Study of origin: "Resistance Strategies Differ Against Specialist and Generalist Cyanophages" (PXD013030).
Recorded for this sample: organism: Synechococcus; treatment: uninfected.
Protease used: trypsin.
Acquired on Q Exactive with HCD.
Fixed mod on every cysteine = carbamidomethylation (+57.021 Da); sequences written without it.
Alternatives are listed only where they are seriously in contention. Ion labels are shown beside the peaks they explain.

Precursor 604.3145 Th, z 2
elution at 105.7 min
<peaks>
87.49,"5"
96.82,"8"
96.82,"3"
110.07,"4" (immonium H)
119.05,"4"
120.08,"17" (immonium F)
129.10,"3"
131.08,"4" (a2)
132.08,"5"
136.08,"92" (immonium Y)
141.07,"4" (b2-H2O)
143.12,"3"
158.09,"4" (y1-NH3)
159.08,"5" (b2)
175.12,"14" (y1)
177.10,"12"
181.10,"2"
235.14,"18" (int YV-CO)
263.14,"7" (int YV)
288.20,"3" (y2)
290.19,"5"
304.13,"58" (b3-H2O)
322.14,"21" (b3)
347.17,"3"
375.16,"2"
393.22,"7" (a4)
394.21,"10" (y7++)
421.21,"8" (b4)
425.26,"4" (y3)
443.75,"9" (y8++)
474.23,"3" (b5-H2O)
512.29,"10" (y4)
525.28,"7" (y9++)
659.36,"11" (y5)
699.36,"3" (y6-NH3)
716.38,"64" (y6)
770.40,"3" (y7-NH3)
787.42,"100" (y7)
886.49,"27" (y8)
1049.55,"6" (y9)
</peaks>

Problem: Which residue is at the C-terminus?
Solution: Arginine, i.e. R.

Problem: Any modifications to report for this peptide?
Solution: No, none to report.

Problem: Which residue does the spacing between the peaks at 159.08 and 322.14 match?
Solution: Gap of 163.06 observed, consistent with residue mass 163.06 for tyrosine (Y).

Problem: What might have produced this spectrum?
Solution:
  GTYVAGFSHLR, very strong, 99%

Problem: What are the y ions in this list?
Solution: y1, y2, y3, y4, y5, y6, y7, y8 and y9.

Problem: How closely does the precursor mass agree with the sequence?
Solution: Calculated m/z 604.3146 implies an error of -0.1 ppm.